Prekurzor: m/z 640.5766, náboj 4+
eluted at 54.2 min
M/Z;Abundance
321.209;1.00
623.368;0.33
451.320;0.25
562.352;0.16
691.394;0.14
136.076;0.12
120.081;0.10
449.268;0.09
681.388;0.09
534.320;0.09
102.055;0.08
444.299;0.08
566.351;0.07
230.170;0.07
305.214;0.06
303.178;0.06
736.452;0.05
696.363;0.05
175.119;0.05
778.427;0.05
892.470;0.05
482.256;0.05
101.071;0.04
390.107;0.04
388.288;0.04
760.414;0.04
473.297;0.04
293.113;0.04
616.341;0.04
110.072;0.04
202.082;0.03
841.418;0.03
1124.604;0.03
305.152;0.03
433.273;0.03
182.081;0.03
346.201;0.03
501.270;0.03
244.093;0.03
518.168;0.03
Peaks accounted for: 451.320: y1 +K(tmtpro), 566.351: y2 +D, 623.368: y3 +G, 736.452: y4 +I, 449.268: b2 +(tmtpro)-SG, 562.352: b3 +I, 691.394: b4 +E, 778.427: b5 +S, 892.470: b6 +N, 760.414: b5-H2O, 390.107: internal C(cam)GGD, 101.071: imm(Q), 102.055: imm(E), 305.214: whole tag
Top hit: (tmtpro)-SGIESNATLEC(cam)GGDQIGDK(tmtpro) [confident, 99%]
Modified residues: a TMTpro tag on the N-terminus, carbamidomethylation on C11 and a TMTpro tag on K19 | Elemental formula: C93[13C]14H177N25[15N]4O40S | Mass error: -0.3 ppm | Matched intensity: 39% | Bond coverage: 9 of 18 | Precursor neutral mass: 2558.277 Da | Residues whose order the peaks leave open: S1-G2, A7-Q15

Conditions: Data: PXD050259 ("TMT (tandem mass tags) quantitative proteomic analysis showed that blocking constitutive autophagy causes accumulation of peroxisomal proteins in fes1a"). Sampled organism(s): Arabidopsis thaliana. Sample details: material: seedlings; medium: MS solid medium. Peptides were generated by digestion with trypsin. Setup: Q Exactive HF, HCD.